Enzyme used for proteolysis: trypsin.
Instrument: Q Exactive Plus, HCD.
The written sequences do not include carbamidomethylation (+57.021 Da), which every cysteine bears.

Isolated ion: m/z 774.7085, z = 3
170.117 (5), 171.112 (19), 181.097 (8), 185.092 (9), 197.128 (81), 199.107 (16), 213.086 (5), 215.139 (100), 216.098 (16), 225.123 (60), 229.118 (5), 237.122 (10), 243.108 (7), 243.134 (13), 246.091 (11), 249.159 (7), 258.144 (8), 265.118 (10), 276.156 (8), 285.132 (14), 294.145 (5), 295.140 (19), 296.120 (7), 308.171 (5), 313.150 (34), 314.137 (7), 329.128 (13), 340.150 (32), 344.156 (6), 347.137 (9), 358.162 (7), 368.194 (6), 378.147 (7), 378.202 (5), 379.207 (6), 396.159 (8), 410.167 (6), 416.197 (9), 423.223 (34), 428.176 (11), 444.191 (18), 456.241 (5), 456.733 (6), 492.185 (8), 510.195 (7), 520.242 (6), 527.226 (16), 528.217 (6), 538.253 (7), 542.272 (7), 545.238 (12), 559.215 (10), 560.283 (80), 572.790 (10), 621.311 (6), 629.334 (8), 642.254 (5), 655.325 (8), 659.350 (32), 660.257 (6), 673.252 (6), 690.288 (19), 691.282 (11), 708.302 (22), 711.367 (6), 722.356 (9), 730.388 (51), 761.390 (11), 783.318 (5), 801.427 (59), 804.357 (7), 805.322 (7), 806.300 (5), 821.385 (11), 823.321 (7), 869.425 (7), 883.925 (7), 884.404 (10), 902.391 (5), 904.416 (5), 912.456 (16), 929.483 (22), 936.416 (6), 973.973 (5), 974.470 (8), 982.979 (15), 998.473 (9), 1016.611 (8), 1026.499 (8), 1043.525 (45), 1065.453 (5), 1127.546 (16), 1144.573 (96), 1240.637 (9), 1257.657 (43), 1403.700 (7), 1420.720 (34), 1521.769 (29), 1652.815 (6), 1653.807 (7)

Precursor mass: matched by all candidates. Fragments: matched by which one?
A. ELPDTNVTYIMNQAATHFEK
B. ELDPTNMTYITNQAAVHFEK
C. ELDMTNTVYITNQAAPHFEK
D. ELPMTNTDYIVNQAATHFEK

B: ELDPTNMTYITNQAAVHFEK. Per candidate, the matched b and y ions number 6 for A, 22 for B, 7 for C and 11 for D.

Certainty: 99%
Assigned peaks: 171.112 int(AV); 181.097 int(PT-H2O); 185.092 int(DP-CO); 199.107 int(PT); 213.086 int(DP); 215.139 a2+; 216.098 int(TN); 225.123 b2-H2O+; 229.118 int(LD); 237.122 int(TY-CO); 243.108 int(NQ); 243.134 b2+; 246.091 int(NM); 258.144 y2-H2O+; 265.118 int(TY); 276.156 y2+; 285.132 int(HF); 295.140 int(PTN-H2O); 308.171 int(AVH); 313.150 int(PTN); 314.137 int(DPT); 329.128 int(TNM-H2O); 340.150 b3-H2O+; 344.156 int(TNQ); 347.137 int(TNM); 358.162 b3+; 378.147 int(MTY-H2O); 378.202 int(TYI); 379.207 int(AAVH); 396.159 int(MTY); 423.223 y3+; 428.176 int(DPTN); 444.191 int(PTNM); 456.241 y8-H2O++; 456.733 y8-NH3++; 538.253 b5-H2O+; 542.272 y4-H2O+; 545.238 int(PTNMT); 560.283 y4+; 572.790 y10++; 629.334 y11++; 659.350 y5+; 708.302 int(PTNMTY); 730.388 y6+; 761.390 y13++; 801.427 y7+; 883.925 y15++; 902.391 b8+; 912.456 y8-NH3+; 929.483 y8+; 973.973 y17-H2O++; 974.470 y17-NH3++; 982.979 y17++; 1026.499 y9-NH3+; 1043.525 y9+; 1065.453 b9+; 1127.546 y10-NH3+; 1144.573 y10+; 1240.637 y11-NH3+; 1257.657 y11+; 1403.700 y12-NH3+; 1420.720 y12+; 1521.769 y13+; 1652.815 y14+; 1653.807 y14+ isotope